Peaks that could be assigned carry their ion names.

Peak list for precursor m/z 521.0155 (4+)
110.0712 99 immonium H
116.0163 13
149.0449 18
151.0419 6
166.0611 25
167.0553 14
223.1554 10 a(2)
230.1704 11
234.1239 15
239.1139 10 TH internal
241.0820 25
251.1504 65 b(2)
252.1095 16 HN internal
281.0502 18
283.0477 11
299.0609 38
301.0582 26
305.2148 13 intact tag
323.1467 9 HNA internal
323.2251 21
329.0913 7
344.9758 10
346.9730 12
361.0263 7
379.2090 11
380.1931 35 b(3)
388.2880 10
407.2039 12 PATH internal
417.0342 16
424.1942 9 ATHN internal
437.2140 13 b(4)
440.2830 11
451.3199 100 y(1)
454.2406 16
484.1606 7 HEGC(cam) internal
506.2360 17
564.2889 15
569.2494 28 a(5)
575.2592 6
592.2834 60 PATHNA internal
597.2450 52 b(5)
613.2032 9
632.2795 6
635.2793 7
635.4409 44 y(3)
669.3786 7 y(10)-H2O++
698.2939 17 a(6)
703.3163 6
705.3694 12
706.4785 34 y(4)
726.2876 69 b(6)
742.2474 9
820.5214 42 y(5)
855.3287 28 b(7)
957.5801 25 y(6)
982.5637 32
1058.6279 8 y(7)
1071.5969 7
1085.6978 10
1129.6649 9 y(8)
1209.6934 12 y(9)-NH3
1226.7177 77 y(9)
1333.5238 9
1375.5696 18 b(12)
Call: IHEGC(cam)EEPATHNALAK(tmtpro) (confident, 99%)
Formula: C82[13C]7H142N24[15N]2O29S
Monoisotopic mass: 2080.0332 Da
Error: -0.2 ppm
Intensity explained: 66%
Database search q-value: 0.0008
Source protein: Clathrin heavy chain 1 (Cltc, P11442)
Position in protein: 866-881
Neutral mass: 2080.033 Da
Order not shown by the fragments: I1-H2, L14-A15

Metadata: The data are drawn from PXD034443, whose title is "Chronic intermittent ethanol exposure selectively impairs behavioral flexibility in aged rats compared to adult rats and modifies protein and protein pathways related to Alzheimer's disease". Species sampled: Rattus norvegicus. Proteins were proteolysed with trypsin. These spectra were measured on Q Exactive HF.